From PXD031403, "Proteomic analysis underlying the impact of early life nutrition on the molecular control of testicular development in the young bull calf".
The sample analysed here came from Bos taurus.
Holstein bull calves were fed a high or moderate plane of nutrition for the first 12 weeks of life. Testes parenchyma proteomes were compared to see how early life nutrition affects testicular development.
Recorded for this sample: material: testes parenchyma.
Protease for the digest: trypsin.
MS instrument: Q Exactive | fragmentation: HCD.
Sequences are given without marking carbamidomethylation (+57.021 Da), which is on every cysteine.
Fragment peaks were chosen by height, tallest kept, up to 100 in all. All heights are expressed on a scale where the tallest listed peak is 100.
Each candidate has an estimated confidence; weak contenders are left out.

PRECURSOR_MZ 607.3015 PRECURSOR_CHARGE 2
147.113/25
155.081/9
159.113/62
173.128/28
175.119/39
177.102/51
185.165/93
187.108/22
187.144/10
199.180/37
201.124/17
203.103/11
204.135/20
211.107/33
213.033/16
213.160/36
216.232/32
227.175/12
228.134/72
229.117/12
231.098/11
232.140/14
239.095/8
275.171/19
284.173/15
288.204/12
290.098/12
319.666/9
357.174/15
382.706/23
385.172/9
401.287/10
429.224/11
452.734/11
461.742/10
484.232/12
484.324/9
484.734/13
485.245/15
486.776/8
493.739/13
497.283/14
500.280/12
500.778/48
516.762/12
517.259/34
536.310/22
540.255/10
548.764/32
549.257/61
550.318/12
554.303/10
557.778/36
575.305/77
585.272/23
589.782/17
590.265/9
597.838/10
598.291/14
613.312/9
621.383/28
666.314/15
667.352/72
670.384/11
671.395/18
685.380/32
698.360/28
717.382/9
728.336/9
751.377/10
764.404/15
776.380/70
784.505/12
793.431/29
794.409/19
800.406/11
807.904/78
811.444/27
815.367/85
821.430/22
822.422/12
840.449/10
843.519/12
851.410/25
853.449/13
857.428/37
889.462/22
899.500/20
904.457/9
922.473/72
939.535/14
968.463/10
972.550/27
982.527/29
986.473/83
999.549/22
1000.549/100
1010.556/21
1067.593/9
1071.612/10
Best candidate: VQEGDHM(+15.99)IIR
Posterior probability: 0.98
Modified residues: oxidation on M7
Calculated monoisotopic mass: 1212.5921 Da
Mass error: -3.0 ppm
Matched intensity: 29%
Bonds covered: 7 of 9
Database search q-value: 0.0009
Measured neutral mass: 1212.588 Da
Termini: one end was not made by the enzyme
Order taken from the database: V1-Q2, H6-M7
Annotated peaks:
175.119,y1
211.107,b2-NH3
228.134,b2
288.204,y2
357.174,b3
401.287,y3
429.224,y7^2+
461.742,y8-CH4SO^2+
484.324,y4-CH4SO
484.734,y8-H2O^2+
493.739,y8^2+
548.764,y9-H2O^2+
549.257,y9-NH3^2+
575.305,precursor-CH4SO^2+
598.291,precursor-H2O^2+
621.383,y5-CH4SO
685.380,y5
793.431,y7-CH4SO
800.406,y6
857.428,y7
922.473,y8-CH4SO
968.463,y8-H2O
986.473,y8